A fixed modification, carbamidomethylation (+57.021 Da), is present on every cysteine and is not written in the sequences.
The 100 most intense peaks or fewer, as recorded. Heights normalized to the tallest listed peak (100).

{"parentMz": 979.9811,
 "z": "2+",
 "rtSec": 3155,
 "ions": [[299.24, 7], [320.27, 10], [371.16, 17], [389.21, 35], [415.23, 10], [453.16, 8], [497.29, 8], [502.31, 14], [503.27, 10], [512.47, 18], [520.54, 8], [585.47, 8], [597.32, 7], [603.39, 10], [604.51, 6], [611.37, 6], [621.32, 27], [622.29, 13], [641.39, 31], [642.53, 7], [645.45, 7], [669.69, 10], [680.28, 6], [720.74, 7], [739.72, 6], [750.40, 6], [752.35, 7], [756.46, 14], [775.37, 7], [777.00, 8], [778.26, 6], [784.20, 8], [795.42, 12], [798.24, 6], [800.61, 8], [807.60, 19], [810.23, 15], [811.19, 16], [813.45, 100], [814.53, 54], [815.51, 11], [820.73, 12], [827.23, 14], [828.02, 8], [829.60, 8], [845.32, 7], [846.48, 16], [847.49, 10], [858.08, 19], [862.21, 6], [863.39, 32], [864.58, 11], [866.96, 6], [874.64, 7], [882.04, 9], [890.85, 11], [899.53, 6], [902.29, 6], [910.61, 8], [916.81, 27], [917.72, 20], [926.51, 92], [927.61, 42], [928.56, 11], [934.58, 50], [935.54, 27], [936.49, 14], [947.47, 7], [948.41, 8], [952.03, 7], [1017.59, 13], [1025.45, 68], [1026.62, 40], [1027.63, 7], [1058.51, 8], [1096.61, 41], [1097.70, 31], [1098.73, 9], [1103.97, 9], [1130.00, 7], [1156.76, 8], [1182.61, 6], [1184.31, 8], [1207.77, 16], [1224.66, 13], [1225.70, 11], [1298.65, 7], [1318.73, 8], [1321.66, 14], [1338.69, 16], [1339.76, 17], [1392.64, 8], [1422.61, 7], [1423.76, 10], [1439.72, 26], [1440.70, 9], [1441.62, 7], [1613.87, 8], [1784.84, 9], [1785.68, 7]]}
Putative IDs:
#1 (fo)-YQSLTNQAVLGDESHLR: 85%
Modified residues: formylation on the N-terminus
Monoisotopic mass: 1957.9494 Da
Intensity explained: 62%
Backbone bonds with an ion: 13 of 16
Annotated peaks: 320.27 -> b2+, 389.21 -> b3-H2O+, 502.31 -> b4-H2O+, 512.47 -> y4+, 603.39 -> b5-H2O+, 621.32 -> b5+, 622.29 -> b5+ isotope, 641.39 -> y5+, 642.53 -> y5+ isotope, 756.46 -> y6+, 777.00 -> y14++, 795.42 -> y7-H2O+, 813.45 -> y7+, 814.53 -> y7+ isotope, 820.73 -> y15++, 845.32 -> b7-H2O+, 846.48 -> b7-NH3+, 847.49 -> b7-NH3+ isotope, 863.39 -> b7+, 864.58 -> b7+ isotope, 926.51 -> y8+, 927.61 -> y8+ isotope, 934.58 -> b8+, 935.54 -> b8+ isotope, 1025.45 -> y9+, 1026.62 -> y9+ isotope, 1096.61 -> y10+, 1097.70 -> y10+ isotope, 1224.66 -> y11+, 1225.70 -> y11+ isotope, 1318.73 -> b12+, 1321.66 -> y12-NH3+, 1338.69 -> y12+, 1339.76 -> y12+ isotope, 1439.72 -> y13+, 1440.70 -> y13+ isotope, 1784.84 -> b16+, 1785.68 -> b16+ isotope

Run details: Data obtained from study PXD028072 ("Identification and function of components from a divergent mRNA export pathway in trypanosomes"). Organism: Trypanosoma cruzi Dm28c. Sample conditions: strain: Dm28c; genotype: wild type. Proteins were subjected to digestion with trypsin. What were the spectra measured on? LTQ Orbitrap XL ETD. Fragment tolerance: 0.5 m/z.